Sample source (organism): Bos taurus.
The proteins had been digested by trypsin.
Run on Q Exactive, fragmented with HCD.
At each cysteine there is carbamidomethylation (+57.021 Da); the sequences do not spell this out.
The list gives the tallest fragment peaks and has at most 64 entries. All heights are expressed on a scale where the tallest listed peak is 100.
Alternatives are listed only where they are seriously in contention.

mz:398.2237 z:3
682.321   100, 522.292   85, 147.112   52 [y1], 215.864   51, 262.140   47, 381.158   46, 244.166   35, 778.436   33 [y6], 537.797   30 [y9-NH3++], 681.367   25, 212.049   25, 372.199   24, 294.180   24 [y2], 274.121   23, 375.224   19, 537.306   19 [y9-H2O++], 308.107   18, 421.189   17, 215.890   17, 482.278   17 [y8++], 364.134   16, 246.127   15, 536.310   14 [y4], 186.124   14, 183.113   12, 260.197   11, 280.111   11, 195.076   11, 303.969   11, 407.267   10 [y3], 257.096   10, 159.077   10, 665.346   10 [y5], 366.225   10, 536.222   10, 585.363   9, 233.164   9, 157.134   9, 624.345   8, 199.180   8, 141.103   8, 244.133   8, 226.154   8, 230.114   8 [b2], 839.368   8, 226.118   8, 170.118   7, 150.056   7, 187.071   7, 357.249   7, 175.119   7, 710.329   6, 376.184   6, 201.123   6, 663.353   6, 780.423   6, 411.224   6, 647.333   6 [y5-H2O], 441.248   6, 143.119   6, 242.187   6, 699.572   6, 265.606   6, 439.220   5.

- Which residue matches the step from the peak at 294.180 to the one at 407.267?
  The observed gap, 113.087, agrees with the residue mass of leucine or isoleucine (L/I), 113.084.

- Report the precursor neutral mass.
  The calculation (m/z − 1.00728) × 3 returns 1191.649 Da.

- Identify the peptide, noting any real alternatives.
  #1 TQGKIEELFK (confidence 0.99)

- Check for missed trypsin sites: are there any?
  1 in total, after K4.

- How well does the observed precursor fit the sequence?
  Theoretical m/z 398.2239; mass error -0.6 ppm.

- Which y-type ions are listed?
  y1, y2, y3, y4, y5, y6 and y8.